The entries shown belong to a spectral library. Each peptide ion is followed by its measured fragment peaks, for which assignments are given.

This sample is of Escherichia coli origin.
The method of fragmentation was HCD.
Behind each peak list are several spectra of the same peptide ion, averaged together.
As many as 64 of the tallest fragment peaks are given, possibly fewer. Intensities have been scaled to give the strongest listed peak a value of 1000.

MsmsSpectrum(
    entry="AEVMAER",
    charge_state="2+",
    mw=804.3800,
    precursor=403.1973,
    x=[56.050, 67.654, 70.066, 72.081, 74.061, 84.045, 84.081, 86.097, 88.040, 97.268, 102.055, 104.053, 110.071, 129.102, 130.086, 131.118, 136.076, 147.113, 155.081, 155.118, 171.076, 173.092, 175.119, 183.113, 201.087, 201.124, 203.121, 223.155, 225.122, 231.115, 242.150, 300.155, 304.161, 375.198, 393.712, 475.252, 476.253, 506.239, 563.304, 605.307],
    int=[58, 193, 89, 648, 176, 177, 137, 921, 43, 66, 254, 60, 89, 254, 114, 132, 59, 188, 302, 94, 42, 957, 286, 49, 1000, 69, 115, 60, 60, 58, 97, 74, 74, 329, 138, 54, 55, 377, 94, 338],
    label=["", "", "", "Imm-V", "", "Imm-E-H2O", "", "", "", "", "Imm-E", "Imm-M", "", "", "", "", "", "", "", "", "", "a2+", "y1+", "", "b2+", "", "internal VM-CO", "", "", "internal VM", "", "b3+", "y2+", "y3+", "", "", "", "y4+", "", "y5+"]
)
Estimated probability: 0.99

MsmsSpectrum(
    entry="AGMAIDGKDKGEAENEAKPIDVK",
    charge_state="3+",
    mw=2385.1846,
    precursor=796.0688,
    x=[183.149, 215.085, 216.345, 228.173, 246.181, 257.123, 260.107, 283.142, 303.150, 303.960, 326.173, 331.144, 361.213, 416.234, 425.239, 454.270, 497.207, 553.342, 571.345, 625.308, 673.359, 673.869, 699.435, 714.417, 715.408, 770.476, 790.050, 791.880, 801.352, 815.398, 821.917, 825.440, 843.440, 844.423, 849.408, 899.488, 905.946, 914.963, 915.435, 930.431, 956.448, 963.456, 963.990, 971.544, 971.980, 973.433, 1013.533, 1028.509, 1029.537, 1044.482, 1064.023, 1064.543, 1071.005, 1071.516, 1071.993, 1114.506, 1131.521, 1132.575, 1142.601, 1244.535, 1259.605, 1373.635, 1400.678, 1687.708],
    int=[163, 151, 341, 130, 1000, 190, 926, 120, 246, 132, 420, 955, 272, 174, 169, 129, 121, 143, 897, 147, 235, 200, 185, 794, 284, 325, 159, 139, 184, 119, 133, 138, 238, 135, 145, 150, 142, 249, 135, 141, 120, 138, 133, 143, 529, 133, 294, 293, 120, 120, 232, 194, 232, 366, 136, 122, 342, 155, 172, 166, 135, 193, 130, 147],
    label=["", "", "", "y2-H2O+", "y2+", "", "b3+", "", "a4+", "", "internal PID", "b4+", "y3+", "", "internal PIDV", "internal KPID", "", "y5-H2O+", "y5+", "", "", "", "y6+", "", "", "y7+", "parent-H2O+++", "", "", "", "y15++", "", "", "", "", "y8+", "y17-NH3++", "", "", "", "", "y18-NH3++", "", "", "y18++", "", "y9+", "y19++", "", "b11+", "y20++", "", "b21++", "b21++ isotope", "", "", "", "", "y10+", "", "", "b14+", "", "b17+"]
)
Estimated probability: 0.99